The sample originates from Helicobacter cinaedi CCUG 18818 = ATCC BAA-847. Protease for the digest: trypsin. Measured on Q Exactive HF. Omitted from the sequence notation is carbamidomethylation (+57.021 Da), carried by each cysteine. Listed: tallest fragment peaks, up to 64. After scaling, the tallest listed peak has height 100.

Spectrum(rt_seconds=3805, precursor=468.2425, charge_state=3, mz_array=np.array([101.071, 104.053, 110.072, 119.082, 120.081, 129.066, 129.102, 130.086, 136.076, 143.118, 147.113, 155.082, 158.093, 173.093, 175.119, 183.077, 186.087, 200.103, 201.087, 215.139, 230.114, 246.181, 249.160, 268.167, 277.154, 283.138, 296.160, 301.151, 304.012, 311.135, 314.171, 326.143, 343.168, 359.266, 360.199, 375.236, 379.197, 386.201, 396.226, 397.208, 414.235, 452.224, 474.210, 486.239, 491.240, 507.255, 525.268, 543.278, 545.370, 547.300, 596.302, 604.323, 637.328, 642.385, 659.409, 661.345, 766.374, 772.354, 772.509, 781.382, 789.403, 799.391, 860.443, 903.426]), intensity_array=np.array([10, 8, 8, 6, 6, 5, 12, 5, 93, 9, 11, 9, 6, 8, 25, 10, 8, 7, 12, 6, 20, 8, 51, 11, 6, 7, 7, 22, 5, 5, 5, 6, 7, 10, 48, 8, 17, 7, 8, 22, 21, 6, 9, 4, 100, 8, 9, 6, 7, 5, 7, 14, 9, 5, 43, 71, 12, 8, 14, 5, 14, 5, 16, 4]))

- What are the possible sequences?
  EAITQAQGIMGQR
Posterior probability: 99%
Other candidates: -

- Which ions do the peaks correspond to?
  [(101.071, "imm(Q)"), (104.053, "imm(M)"), (158.093, "y1-NH3"), (173.093, "a2"), (175.119, "y1"), (183.077, "b2-H2O"), (186.087, "QG internal"), (200.103, "QA internal"), (201.087, "b2"), (215.139, "IT internal"), (230.114, "TQ internal"), (283.138, "TQA-H2O internal"), (296.160, "b3-H2O"), (301.151, "TQA internal"), (314.171, "b3"), (360.199, "y3"), (397.208, "b4-H2O"), (414.235, "AITQ internal"), (474.210, "y4-NH3"), (486.239, "y9-NH3^2"), (491.240, "y4"), (525.268, "b5-H2O"), (543.278, "b5"), (596.302, "b6-H2O"), (604.323, "y5"), (661.345, "y6"), (781.382, "b8-H2O"), (789.403, "y7"), (799.391, "b8"), (860.443, "y8")]